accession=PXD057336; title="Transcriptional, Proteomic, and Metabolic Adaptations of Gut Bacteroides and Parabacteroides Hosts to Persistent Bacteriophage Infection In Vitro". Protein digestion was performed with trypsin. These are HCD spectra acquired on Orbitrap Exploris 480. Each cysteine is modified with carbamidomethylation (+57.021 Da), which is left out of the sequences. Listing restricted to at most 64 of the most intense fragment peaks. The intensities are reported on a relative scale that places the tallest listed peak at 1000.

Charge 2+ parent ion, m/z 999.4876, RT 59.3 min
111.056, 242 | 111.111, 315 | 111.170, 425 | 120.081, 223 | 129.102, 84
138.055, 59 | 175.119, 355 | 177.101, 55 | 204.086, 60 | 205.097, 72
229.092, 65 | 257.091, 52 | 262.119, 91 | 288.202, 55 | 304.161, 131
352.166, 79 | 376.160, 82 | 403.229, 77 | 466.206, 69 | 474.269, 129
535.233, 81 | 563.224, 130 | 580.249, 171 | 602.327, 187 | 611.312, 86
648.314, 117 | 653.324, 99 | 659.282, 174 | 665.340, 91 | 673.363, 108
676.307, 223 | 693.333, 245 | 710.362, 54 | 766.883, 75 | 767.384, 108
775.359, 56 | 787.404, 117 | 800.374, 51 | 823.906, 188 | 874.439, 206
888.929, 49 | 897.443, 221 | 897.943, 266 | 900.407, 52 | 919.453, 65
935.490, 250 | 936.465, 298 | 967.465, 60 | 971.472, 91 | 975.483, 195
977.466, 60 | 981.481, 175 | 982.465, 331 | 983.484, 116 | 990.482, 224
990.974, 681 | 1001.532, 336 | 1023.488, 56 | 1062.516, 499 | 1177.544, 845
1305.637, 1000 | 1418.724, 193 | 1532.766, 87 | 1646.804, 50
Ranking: {"GFFNNIKDSTSNAGAAVER": "high"}
PTMs: none
Elemental formula: C85H132N26O30
Cleavages seen: 16 of 18
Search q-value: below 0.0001
Neutral mass: 1996.961 Da
Explained peaks:
y1	175.119
y2	304.161
y3	403.229
y4	474.269
y6	602.327
y7	673.363
y8	787.404
y9	874.439
y10	975.483
y11	1062.516
y12	1177.544
y13	1305.637
y13^2	653.324
y14	1418.724
y15	1532.766
y15^2	766.883
y16	1646.804
y16^2	823.906
y17^2	897.443
b2	205.097
b3	352.166
b4	466.206
b5	580.249
b6	693.333
b8	936.465
b9	1023.488
y17-NH3^2	888.929
b5-NH3	563.224
b6-NH3	676.307
a2	177.101
a6	665.340
prec-H2O^2	990.482
prec-NH3^2	990.974
internal NN	229.092
internal FN	262.119
internal FNN	376.160
immonium F	120.081
y15^2 isotope	767.384
y17^2 isotope	897.943